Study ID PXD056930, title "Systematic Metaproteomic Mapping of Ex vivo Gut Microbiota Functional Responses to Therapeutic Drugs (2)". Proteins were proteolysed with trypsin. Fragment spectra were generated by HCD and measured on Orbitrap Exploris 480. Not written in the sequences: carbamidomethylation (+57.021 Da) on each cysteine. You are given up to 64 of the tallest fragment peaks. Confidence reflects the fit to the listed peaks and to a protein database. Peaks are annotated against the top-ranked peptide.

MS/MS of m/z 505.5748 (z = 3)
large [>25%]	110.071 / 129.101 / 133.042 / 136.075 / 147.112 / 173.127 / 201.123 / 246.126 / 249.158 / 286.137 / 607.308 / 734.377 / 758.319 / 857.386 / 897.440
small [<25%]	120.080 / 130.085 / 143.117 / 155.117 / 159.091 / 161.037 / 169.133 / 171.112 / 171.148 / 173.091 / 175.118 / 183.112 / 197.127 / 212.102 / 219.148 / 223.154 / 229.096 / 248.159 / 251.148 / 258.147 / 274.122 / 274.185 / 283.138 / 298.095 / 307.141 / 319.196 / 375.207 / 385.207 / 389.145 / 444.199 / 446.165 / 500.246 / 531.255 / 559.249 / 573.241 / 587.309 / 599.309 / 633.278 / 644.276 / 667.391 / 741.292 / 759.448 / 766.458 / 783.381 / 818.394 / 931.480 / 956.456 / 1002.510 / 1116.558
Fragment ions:
mz,ion
147.112,y1 +K
307.141,y2 +C
444.199,y3 +H
573.241,y4 +E
644.276,y5 +A
758.319,y6 +N
857.386,y7 +V
956.456,y8 +V
274.122,b2 +CI
389.145,b3 +D
446.165,b4 +G
559.249,b5 +I
129.101,y1-H2O
130.085,y1-NH3
741.292,y6-NH3
133.042,a1
246.126,a2
531.255,a5
286.137,int IDG
385.207,int DGIV
110.071,imm(H)
Interpretation: CIDGIVVNAEHCK 0.99
PTMs: only the fixed ones | Chemical formula: C62H103N19O21S2 | Monoisotopic mass: 1513.7017 Da | Precursor error: +0.6 ppm | Explained intensity: 42% | Bonds covered: 11 of 12 | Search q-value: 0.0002